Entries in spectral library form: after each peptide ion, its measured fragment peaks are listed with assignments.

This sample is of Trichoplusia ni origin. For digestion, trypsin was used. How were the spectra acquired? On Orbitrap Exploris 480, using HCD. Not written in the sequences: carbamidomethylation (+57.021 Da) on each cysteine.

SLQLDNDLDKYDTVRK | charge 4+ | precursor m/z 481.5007
mz = 129.102; height = 328; id = y1-H2O,
mz = 136.075; height = 143; id = Y immonium,
mz = 145.354; height = 90,
mz = 171.592; height = 99,
mz = 173.128; height = 1000; id = a2,
mz = 191.156; height = 85,
mz = 197.128; height = 264,
mz = 201.124; height = 215; id = b2,
mz = 244.129; height = 93; id = int(DK),
mz = 329.181; height = 115; id = b3,
mz = 338.507; height = 108,
mz = 345.105; height = 161; id = int(DND),
mz = 388.734; height = 91,
mz = 408.215; height = 98,
mz = 455.259; height = 137; id = y7++,
mz = 502.097; height = 95,
mz = 512.774; height = 133; id = y8++,
mz = 568.238; height = 126,
mz = 568.961; height = 141,
mz = 618.357; height = 331; id = y5,
mz = 683.856; height = 209; id = y11++,
mz = 741.365; height = 204; id = y12++,
mz = 781.426; height = 245; id = y6,
mz = 796.349; height = 97,
mz = 808.973; height = 112,
mz = 864.479; height = 120
Probability correct: 99%

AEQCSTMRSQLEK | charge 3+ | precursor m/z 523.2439
mz = 129.066; height = 163,
mz = 129.102; height = 692; id = y1-H2O,
mz = 130.050; height = 87,
mz = 130.086; height = 462; id = y1-NH3,
mz = 133.043; height = 127; id = C(cam) immonium,
mz = 146.092; height = 88,
mz = 147.113; height = 744; id = y1,
mz = 155.081; height = 256,
mz = 169.134; height = 109,
mz = 173.092; height = 1000; id = a2,
mz = 201.087; height = 408; id = b2,
mz = 258.145; height = 196; id = y2-H2O,
mz = 260.197; height = 88,
mz = 272.069; height = 89,
mz = 314.682; height = 86,
mz = 375.199; height = 87,
mz = 419.238; height = 213,
mz = 428.570; height = 692,
mz = 450.549; height = 87,
mz = 460.921; height = 455,
mz = 489.851; height = 81,
mz = 496.765; height = 187; id = y8++,
mz = 506.660; height = 103,
mz = 509.461; height = 84,
mz = 509.862; height = 413,
mz = 510.062; height = 228,
mz = 512.281; height = 267,
mz = 517.953; height = 254,
mz = 519.061; height = 166,
mz = 519.260; height = 123,
mz = 540.279; height = 461; id = y9++,
mz = 545.635; height = 113,
mz = 555.303; height = 79,
mz = 602.268; height = 107,
mz = 604.327; height = 90; id = y5,
mz = 611.277; height = 104,
mz = 616.270; height = 88,
mz = 619.842; height = 78,
mz = 620.294; height = 589; id = y10++,
mz = 628.354; height = 126,
mz = 633.839; height = 193,
mz = 639.308; height = 94,
mz = 642.351; height = 391,
mz = 666.809; height = 105,
mz = 669.861; height = 109,
mz = 675.318; height = 226; id = y11-H2O++,
mz = 675.812; height = 678; id = y11-NH3++,
mz = 678.285; height = 219,
mz = 684.324; height = 335; id = y11++,
mz = 731.327; height = 105,
mz = 739.840; height = 147; id = y12-H2O++,
mz = 748.848; height = 141; id = y12++,
mz = 759.906; height = 106,
mz = 767.916; height = 156,
mz = 786.374; height = 314,
mz = 871.466; height = 179,
mz = 899.460; height = 153,
mz = 933.446; height = 120,
mz = 962.378; height = 99,
mz = 1075.468; height = 86,
mz = 1079.552; height = 161; id = y9,
mz = 1093.481; height = 139,
mz = 1204.506; height = 114,
mz = 1221.535; height = 101
Probability correct: 99%